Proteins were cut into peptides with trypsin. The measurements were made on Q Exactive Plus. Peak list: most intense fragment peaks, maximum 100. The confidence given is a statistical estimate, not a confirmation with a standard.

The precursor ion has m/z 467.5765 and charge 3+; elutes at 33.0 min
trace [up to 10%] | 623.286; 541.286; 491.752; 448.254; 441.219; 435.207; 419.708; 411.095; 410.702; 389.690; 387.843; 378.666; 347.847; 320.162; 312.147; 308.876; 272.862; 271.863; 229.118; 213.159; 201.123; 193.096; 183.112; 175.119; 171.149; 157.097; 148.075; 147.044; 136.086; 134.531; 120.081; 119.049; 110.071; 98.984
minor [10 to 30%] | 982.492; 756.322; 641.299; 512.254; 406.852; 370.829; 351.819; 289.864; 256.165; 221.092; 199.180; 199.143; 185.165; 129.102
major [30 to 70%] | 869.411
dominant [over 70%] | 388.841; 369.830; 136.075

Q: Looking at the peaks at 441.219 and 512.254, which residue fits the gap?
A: A difference of 71.035 is observed; it matches alanine (A), residue mass 71.037.

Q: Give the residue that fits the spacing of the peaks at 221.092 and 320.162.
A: The interval measures 99.070 and matches valine (V), residue mass 99.068.

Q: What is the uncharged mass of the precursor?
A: Using (m/z − 1.00728) × 3, the mass is 1399.708 Da.

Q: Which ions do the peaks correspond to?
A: {"y1": 175.119, "y3": 441.219, "y4": 512.254, "y5": 641.299, "y6": 756.322, "y6²⁺": 378.666, "y7": 869.411, "y7²⁺": 435.207, "y8": 982.492, "y8²⁺": 491.752, "y9²⁺": 541.286, "b2": 221.092, "b3": 320.162, "y5-H2O": 623.286, "y5-H2O²⁺": 312.147, "a2": 193.096, "int(GV-CO)": 129.102, "int(GV)": 157.097, "int(VV-CO)": 171.149, "int(VI-CO)": 185.165, "int(VV)": 199.143, "int(LD-CO)": 201.123, "int(VI)": 213.159, "int(LD)": 229.118, "int(GVV)": 256.165, "imm H": 110.071, "imm Y": 136.075}

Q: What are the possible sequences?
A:
1) YGVVILDEAHER - 0.99